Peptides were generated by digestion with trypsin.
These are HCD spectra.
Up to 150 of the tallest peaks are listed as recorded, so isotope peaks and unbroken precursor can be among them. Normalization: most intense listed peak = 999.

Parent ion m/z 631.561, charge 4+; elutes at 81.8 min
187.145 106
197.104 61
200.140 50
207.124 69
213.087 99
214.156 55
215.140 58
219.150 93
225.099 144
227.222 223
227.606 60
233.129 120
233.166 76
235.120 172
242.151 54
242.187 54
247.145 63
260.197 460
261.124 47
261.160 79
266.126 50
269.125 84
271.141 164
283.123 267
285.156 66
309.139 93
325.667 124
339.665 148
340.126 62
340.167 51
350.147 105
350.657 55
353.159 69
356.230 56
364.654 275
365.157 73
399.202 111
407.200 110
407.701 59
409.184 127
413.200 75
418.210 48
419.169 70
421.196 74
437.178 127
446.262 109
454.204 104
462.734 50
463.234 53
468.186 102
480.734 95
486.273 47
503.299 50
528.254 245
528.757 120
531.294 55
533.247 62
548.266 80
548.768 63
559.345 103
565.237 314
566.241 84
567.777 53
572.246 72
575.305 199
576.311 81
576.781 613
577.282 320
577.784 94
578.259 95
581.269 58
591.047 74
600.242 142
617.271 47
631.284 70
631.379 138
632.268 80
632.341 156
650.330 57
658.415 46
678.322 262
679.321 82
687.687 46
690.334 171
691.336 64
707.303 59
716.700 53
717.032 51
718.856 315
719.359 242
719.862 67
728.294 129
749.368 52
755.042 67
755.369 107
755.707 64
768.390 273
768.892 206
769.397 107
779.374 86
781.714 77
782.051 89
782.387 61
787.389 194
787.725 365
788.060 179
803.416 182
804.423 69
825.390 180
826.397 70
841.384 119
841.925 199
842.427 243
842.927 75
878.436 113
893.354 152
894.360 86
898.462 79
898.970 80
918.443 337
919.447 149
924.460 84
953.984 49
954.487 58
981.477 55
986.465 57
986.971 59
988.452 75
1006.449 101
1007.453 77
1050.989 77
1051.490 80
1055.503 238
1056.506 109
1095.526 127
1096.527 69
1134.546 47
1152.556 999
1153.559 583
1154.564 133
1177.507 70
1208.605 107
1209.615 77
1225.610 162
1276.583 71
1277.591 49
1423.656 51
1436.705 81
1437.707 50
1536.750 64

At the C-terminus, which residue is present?
Lysine, i.e. K.

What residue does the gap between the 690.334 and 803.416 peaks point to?
The gap comes to 113.082. The residue that fits is leucine or isoleucine (L/I), residue mass 113.084.

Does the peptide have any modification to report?
No.

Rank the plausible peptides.
YPDSHQLFVGNLPHDIDEGELK (prob. 0.99)

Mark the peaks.
197.104	SH-CO internal
207.124	PH-CO internal
213.087	PD internal
214.156	QL-CO internal
219.150	FV-CO internal
225.099	SH internal
233.129	a(2)
233.166	LF-CO internal
235.120	PH internal
242.151	QL internal
242.187	y(2)-H2O
247.145	FV internal
260.197	y(2)
261.124	b(2)
261.160	LF internal
266.126	HQ internal
271.141	VGN internal
285.156	GNL internal
340.126	DSH internal
350.147	PHD internal
353.159	SHQ internal
364.654	b(6)++
365.157	b(6)++ isotope
418.210	FVGN internal
421.196	b(7)++
437.178	PDSH internal
446.262	y(4)
463.234	LPHD internal
468.186	DSHQ internal
528.254	y(9)++
528.757	y(9)++ isotope
565.237	PDSHQ internal
566.241	PDSHQ internal isotope
567.777	y(10)-H2O++
572.246	a(5)
575.305	y(5)
576.311	y(5) isotope
576.781	y(10)++
577.282	y(10)++ isotope
577.784	y(10)++ 2nd isotope
578.259	PHDID internal
600.242	b(5)
678.322	PDSHQL internal
679.321	PDSHQL internal isotope
687.687	y(18)+++
690.334	y(6)
691.336	y(6) isotope
707.303	PHDIDE internal
716.700	y(19)+++
717.032	y(19)+++ isotope
718.856	y(13)++
719.359	y(13)++ isotope
719.862	y(13)++ 2nd isotope
728.294	b(6)
755.042	y(20)+++
768.390	y(14)++
768.892	y(14)++ isotope
769.397	y(14)++ 2nd isotope
787.389	y(21)+++
787.725	y(21)+++ isotope
788.060	y(21)+++ 2nd isotope
803.416	y(7)
804.423	y(7) isotope
841.384	b(7)
841.925	y(15)++
842.427	y(15)++ isotope
842.927	y(15)++ 2nd isotope
898.462	y(16)++
898.970	y(16)++ isotope
918.443	y(8)
919.447	y(8) isotope
953.984	y(17)-NH3++
954.487	y(17)-NH3++ isotope
988.452	b(8)
1055.503	y(9)
1056.506	y(9) isotope
1134.546	y(10)-H2O
1152.556	y(10)
1153.559	y(10) isotope
1154.564	y(10) 2nd isotope
1436.705	y(13)
1437.707	y(13) isotope